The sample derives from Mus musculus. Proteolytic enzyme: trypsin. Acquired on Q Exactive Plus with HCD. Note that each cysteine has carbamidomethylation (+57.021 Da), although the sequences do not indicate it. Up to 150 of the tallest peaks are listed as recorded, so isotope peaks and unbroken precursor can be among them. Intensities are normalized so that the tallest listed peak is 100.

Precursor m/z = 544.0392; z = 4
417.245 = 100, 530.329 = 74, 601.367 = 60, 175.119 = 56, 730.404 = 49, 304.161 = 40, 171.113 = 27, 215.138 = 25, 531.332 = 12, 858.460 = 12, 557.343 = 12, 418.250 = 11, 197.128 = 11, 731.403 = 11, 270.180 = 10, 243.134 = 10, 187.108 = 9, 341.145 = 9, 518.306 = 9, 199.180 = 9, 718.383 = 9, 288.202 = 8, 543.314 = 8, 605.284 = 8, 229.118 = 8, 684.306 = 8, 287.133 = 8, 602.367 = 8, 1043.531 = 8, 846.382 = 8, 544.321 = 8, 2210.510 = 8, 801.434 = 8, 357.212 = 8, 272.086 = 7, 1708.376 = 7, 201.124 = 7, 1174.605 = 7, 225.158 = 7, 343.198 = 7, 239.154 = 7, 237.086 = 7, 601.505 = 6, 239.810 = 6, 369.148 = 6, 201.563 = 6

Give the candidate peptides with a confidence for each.
GLVSSDELAKDVTGAEALLER
ID confidence: very strong, 99%

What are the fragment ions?
417.245 is y3; 530.329 is y4; 601.367 is y5; 175.119 is y1; 730.404 is y6; 304.161 is y2; 171.113 is b2; 215.138 is int EL-CO; 531.332 is y4 iso1; 858.460 is y8; 418.250 is y3 iso1; 731.403 is y6 iso1; 270.180 is b3; 243.134 is int EL; 187.108 is int VS; 287.133 is y2-NH3; 602.367 is y5 iso1; 357.212 is b4; 201.124 is int VT; 343.198 is int KDV

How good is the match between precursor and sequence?
Calculated m/z 544.0391 implies an error of +0.1 ppm.

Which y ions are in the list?
y1, y2, y3, y4, y5, y6 and y8.

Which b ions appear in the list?
b2, b3 and b4.